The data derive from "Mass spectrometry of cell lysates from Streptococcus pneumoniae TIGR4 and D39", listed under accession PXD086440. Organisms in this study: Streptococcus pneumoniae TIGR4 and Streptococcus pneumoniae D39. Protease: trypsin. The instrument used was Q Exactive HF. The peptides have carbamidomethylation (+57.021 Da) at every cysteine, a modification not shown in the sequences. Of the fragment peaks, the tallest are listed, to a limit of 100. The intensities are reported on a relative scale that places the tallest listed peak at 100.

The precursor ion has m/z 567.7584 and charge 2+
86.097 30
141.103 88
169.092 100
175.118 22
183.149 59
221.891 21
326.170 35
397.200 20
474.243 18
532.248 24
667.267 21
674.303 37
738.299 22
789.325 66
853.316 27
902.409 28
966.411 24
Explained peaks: immonium L/I = 86.097, a2 = 141.103, y1 = 175.118, int. PLD = 326.170, b4 = 397.200, y9++ = 532.248, y5 = 667.267, y6-CH4SO = 674.303, y6 = 738.299, y7 = 853.316, y8-CH4SO = 902.409, y8 = 966.411
Sequence: APLDAEEM[Oxidation]SR (0.99)
Modifications: oxidation on M8
Formula: C45H75N13O19S
Calculated mass: 1133.5023 Da
Matched intensity: 59%
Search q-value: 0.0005
Organism: Streptococcus pneumoniae
Residues the ladder does not order: E6-S9